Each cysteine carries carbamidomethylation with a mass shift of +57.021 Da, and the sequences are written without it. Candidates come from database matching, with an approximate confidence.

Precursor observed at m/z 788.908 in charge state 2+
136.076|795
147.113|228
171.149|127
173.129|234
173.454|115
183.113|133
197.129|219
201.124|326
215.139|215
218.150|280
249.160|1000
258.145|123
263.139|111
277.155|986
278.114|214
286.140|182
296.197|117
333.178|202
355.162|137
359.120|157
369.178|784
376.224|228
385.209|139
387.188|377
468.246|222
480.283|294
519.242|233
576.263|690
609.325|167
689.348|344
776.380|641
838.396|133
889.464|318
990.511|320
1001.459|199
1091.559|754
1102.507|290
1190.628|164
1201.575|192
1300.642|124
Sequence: GDITVTTLSLGGEDAK
ID confidence: 99%
Close rivals: none
PTMs: none; Formula: C66H113N17O27; Theoretical neutral mass: 1575.7992 Da; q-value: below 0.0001; Species: Fusobacterium nucleatum; Observed mass: 1575.801 Da
Marked peaks: y1 = 147.113; int. IT-H2O = 197.129; y2-NH3 = 201.124; int. IT = 215.139; y2 = 218.150; a3 = 258.145; b3 = 286.140; y3 = 333.178; int. GGED = 359.120; b4-H2O = 369.178; b4 = 387.188; b5-H2O = 468.246; y5 = 519.242; y6 = 576.263; y7 = 689.348; y8 = 776.380; y9 = 889.464; y10 = 990.511; y11 = 1091.559; y12 = 1190.628

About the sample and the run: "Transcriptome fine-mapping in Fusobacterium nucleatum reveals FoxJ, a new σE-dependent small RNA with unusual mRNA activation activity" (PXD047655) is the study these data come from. Species of origin: Fusobacterium nucleatum subsp. nucleatum ATCC 23726. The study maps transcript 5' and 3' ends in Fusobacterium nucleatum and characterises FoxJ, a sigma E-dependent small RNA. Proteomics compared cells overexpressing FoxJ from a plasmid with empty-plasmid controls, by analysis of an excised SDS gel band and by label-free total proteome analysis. Conditions of this sample: strain: ATCC 23726; material: cells; genome: NZ_CP028109.1. Cleavage enzyme: trypsin. Precursors were fragmented using HCD; instrument: Orbitrap Fusion.